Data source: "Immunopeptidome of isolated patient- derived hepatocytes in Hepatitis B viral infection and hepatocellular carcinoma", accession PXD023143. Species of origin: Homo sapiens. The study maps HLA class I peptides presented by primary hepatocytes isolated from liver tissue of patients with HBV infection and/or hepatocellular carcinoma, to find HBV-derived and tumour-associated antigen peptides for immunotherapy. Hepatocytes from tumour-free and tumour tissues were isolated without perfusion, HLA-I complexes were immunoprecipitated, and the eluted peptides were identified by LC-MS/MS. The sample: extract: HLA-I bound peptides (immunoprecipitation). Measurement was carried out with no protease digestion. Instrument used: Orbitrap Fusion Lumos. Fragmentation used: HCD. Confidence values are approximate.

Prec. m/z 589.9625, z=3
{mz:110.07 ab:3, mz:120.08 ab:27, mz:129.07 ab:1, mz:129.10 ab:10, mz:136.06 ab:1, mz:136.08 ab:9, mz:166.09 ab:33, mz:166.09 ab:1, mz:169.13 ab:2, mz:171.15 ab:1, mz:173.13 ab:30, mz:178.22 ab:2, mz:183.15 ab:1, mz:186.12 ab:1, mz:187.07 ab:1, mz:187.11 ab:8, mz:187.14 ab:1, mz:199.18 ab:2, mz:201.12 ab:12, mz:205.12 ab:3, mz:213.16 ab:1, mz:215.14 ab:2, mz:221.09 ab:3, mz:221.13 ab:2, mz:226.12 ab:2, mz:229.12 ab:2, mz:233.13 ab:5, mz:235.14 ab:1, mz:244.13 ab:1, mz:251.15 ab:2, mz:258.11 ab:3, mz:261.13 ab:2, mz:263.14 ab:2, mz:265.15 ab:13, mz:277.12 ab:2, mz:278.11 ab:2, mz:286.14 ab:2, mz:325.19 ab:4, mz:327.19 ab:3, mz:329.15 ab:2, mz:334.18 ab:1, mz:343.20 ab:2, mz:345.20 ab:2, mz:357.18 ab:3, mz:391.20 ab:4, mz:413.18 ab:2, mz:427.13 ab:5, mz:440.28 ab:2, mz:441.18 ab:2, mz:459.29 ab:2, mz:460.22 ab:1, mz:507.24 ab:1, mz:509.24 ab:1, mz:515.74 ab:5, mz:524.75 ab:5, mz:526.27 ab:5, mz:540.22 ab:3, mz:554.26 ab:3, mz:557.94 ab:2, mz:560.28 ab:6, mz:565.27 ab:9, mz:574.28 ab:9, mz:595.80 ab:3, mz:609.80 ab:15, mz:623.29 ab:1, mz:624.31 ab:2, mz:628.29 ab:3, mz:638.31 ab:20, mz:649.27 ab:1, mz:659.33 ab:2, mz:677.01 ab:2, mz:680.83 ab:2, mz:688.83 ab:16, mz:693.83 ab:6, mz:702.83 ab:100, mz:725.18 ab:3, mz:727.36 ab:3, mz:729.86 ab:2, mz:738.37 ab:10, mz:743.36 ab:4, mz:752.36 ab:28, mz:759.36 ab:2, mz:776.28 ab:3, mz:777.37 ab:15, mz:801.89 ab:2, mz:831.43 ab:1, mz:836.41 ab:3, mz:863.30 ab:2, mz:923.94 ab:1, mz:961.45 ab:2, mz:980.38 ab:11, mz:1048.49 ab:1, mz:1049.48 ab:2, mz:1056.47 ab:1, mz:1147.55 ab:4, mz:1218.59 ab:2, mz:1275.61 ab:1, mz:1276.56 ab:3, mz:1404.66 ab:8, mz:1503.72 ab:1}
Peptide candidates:
* KGYSFGHPSSVAGEVVF | high
Elemental formula: C82H118N20O24
Backbone bonds with an ion: 10 of 16
Protein match: Carbamoyl-phosphate synthase [ammonia], mitochondrial (CPS1, P31327)
Protein positions: 57-73
Order taken from the database: K1-G2, Y3-H7, P8-S9
Explained peaks: imm H at 110.07; imm F at 120.08; internal AG at 129.07; imm Y at 136.08; y1 at 166.09; b3-H2O(2+) at 166.09; b2 at 186.12; internal GE at 187.07; internal SV at 187.11; internal EV-CO at 201.12; internal GY at 221.09; internal EV at 229.12; internal AGE at 258.11; y2 at 265.15; internal GEV at 286.14; internal VAGE at 357.18; b10-H2O(2+) at 515.74; b10(2+) at 524.75; b5-H2O at 565.27; b11(2+) at 574.28; b12(2+) at 609.80; b6-NH3 at 623.29; b13(2+) at 638.31; b14-H2O(2+) at 693.83; b14(2+) at 702.83; b15-H2O(2+) at 743.36; b15(2+) at 752.36; b7-H2O at 759.36; b7 at 777.37; b16(2+) at 801.89; b9 at 961.45; b10 at 1048.49; b10 iso1 at 1049.48; b11 at 1147.55; b12 at 1218.59; b13 at 1275.61; b14 at 1404.66; b15 at 1503.72